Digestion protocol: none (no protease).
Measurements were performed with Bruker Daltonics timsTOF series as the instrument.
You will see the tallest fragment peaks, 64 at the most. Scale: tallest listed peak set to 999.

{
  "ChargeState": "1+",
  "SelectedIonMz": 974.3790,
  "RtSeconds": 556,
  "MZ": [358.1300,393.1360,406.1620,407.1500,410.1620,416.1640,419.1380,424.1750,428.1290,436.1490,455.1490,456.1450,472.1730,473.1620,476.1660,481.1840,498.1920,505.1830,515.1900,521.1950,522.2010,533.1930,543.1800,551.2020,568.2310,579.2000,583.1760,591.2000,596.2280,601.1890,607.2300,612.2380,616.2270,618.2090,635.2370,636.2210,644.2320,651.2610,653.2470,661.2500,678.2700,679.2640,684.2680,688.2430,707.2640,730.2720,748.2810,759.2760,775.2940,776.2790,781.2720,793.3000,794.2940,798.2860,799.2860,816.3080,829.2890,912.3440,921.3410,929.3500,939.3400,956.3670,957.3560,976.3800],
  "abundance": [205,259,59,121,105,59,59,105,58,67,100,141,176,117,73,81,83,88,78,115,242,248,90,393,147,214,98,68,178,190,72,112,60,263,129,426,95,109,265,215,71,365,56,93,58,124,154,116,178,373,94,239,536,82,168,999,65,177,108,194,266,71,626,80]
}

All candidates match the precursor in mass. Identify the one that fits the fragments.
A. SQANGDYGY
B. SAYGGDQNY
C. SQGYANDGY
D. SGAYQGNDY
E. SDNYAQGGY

Result: B, SAYGGDQNY. Totals of matched b and y ions: 3 for A, 7 for B, 2 for C, 4 for D and 4 for E.

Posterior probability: 99%
Annotated peaks: {"816.31": "y7", "957.36": "precursor-NH3", "636.22": "y6-NH3", "551.20": "b6", "776.28": "b8-NH3", "679.26": "b7", "653.25": "y6", "393.14": "internal YGGD", "533.19": "b6-H2O", "793.30": "b8", "661.25": "b7-H2O", "579.20": "y5-NH3", "358.13": "internal DQN", "596.23": "y5", "775.29": "b8-H2O", "799.29": "y7-NH3", "635.24": "y6-H2O", "521.20": "y4-H2O", "651.26": "a7", "424.18": "y3", "798.29": "y7-H2O", "956.37": "precursor-H2O", "406.16": "y3-H2O"}